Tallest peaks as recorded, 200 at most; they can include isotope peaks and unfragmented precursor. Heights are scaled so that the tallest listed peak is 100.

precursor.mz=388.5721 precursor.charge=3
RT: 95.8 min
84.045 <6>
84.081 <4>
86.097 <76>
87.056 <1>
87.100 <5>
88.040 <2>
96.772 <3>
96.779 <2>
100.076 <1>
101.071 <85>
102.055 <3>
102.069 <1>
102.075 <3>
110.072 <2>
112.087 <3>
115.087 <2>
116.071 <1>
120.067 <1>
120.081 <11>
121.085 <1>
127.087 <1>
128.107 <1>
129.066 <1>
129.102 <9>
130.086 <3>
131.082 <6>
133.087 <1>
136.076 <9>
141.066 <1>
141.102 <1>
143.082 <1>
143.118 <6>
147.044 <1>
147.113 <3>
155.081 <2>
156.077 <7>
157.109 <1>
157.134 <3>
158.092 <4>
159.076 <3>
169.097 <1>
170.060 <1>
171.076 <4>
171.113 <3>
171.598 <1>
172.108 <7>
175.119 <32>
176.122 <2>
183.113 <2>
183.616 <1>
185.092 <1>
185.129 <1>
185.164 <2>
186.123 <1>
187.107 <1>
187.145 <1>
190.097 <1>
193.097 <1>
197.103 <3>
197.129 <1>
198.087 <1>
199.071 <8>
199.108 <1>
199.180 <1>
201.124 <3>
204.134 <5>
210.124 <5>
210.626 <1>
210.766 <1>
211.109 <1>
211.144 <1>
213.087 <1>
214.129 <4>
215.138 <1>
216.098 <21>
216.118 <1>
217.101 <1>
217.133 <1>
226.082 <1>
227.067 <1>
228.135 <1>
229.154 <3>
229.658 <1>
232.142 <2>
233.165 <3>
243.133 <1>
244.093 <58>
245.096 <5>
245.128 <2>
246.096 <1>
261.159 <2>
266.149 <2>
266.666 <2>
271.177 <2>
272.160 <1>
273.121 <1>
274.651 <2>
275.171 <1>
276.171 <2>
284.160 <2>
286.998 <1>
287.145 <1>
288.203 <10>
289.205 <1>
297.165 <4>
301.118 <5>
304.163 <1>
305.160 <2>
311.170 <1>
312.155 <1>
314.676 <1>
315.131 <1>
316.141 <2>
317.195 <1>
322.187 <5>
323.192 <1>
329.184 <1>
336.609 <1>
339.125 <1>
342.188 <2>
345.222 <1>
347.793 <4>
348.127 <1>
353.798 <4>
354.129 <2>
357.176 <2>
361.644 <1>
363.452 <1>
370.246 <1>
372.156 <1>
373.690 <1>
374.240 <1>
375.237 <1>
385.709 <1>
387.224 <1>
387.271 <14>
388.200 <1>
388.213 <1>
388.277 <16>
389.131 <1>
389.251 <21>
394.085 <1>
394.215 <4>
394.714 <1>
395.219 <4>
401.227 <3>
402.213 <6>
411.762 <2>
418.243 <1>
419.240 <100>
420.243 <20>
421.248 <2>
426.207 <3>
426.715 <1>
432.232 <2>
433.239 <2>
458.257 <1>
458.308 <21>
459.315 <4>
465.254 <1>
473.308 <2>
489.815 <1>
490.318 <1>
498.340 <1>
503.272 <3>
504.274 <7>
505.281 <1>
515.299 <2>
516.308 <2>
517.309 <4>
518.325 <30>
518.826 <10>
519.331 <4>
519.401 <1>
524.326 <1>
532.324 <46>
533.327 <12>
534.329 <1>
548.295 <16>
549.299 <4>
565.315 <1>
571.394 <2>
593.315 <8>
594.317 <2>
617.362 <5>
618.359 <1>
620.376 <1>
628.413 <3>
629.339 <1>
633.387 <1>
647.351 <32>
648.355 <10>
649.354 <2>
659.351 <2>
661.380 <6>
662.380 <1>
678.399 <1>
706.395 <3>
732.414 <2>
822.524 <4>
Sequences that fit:
1. [Carbamidomethyl]-AGRPPGLAVLR - 40%
Explained peaks:
- 175.119: y1
- 288.203: y2
- 458.308: y4
- 571.394: y5
- 628.413: y6
- 822.524: y8
- 411.762: y8²⁺
- 489.815: y9²⁺
- 518.325: y10²⁺
- 129.066: b1
- 342.188: b3
- 171.598: b3²⁺
- 593.315: b6
- 297.165: b6²⁺
- 706.395: b7
- 157.109: y1-H2O
- 271.177: y2-NH3
- 370.246: y3-NH3
- 101.071: a1
- 158.092: a2
- 86.097: L/I immonium
- 112.087: R-NH3 immonium
- 87.100: L/I immonium M+1
- 102.075: a1 M+1
- 176.122: y1 M+1
- 289.205: y2 M+1
- 459.315: y4 M+1
- 490.318: y9²⁺ M+1
- 518.826: y10²⁺ M+1
- 519.331: y10²⁺ M+2
- 594.317: b6 M+1

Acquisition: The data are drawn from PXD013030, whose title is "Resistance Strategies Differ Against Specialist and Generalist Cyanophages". Experimental condition: organism: Synechococcus; treatment: cyanophage infection. Peptides were generated by digestion with trypsin. Which instrument and fragmentation? Q Exactive and HCD.